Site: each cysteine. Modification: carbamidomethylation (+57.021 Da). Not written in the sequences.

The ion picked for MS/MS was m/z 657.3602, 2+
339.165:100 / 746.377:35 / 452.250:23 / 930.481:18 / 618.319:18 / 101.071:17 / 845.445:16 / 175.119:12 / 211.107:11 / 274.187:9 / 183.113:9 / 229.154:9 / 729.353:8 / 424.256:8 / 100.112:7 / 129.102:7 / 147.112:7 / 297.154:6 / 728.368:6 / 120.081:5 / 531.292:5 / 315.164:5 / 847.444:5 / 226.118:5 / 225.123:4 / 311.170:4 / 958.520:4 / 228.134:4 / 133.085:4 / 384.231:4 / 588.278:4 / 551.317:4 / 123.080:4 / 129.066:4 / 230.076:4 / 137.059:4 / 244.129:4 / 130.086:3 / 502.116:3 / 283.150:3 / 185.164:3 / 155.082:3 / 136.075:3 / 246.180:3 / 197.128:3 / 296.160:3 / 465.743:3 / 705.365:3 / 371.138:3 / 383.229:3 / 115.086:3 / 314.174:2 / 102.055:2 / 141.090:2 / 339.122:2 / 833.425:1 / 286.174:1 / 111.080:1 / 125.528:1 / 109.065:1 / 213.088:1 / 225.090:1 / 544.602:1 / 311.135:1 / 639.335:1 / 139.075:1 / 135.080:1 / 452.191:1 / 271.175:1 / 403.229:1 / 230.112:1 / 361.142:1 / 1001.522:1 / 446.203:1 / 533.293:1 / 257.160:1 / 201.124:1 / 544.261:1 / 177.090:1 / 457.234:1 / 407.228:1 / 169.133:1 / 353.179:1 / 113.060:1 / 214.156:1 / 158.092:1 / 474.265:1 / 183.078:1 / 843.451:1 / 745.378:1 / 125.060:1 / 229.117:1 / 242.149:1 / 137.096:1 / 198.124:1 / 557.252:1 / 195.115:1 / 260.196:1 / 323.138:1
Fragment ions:
101.07 → a1
102.06 → imm(E)
129.07 → internal GA
158.09 → y1-NH3
175.12 → y1
201.12 → internal EV-CO
211.11 → b2-NH3
214.16 → internal QL-CO
228.13 → b2
229.12 → internal EV
242.15 → internal QL
257.16 → y2-NH3
274.19 → y2
297.15 → internal VQS-H2O
315.16 → internal VQS
339.17 → b3-NH3
403.23 → y3
452.25 → b4-NH3
457.23 → y4-NH3
474.27 → y4
531.29 → y5
551.32 → b5-NH3
618.32 → y6
728.37 → y7-H2O
729.35 → y7-NH3
746.38 → y7
845.45 → y8
Proposed peptides:
#1 QVQLVQSGAEVR (confidence 0.99)
Mods: none; Elemental formula: C55H96N18O19; Backbone bonds with an ion: 9 of 11; From protein: Immunoglobulin epsilon heavy chain (P0DOX4); Position in protein: 1-12; Residues the ladder does not order: Q1-V2, Q3-L4

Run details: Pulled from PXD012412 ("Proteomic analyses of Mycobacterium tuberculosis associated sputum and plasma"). The study covers Mycobacterium tuberculosis and Homo sapiens. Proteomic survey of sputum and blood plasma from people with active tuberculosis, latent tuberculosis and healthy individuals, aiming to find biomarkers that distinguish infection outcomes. Digestion: trypsin. Acquisition: HCD on Q Exactive.